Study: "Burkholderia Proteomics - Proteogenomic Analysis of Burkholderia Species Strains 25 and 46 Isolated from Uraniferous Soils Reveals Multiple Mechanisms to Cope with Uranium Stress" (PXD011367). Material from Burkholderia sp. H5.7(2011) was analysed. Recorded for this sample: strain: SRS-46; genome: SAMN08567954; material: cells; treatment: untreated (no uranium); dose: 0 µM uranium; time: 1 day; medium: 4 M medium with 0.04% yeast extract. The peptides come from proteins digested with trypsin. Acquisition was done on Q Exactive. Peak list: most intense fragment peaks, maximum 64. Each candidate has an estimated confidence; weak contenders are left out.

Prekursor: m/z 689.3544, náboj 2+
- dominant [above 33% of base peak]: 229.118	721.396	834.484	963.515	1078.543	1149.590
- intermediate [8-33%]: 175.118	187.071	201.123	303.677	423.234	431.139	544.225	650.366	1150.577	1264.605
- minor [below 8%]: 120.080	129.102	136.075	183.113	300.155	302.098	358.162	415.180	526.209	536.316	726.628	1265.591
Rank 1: IDADEIANIFTR (0.99)
Modifications: none
Molecular formula: C60H96N16O21
Calculated mass: 1376.6936 Da
Share of listed intensity explained: 88%
Bonds covered: 10 of 11
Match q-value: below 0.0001
Measured neutral mass: 1376.694 Da
Residues whose order the peaks leave open: F10-T11
Fragment annotation: imm F 120.080, y1 175.118, internal DA 187.071, a2 201.123, b2 229.118, b3 300.155, internal DAD 302.098, internal DEI 358.162, b4 415.180, y3 423.234, internal DADE 431.139, b5-18 526.209, y4 536.316, b5 544.225, y5 650.366, y6 721.396, y7 834.484, y8 963.515, y9 1078.543, y10 1149.590, y11 1264.605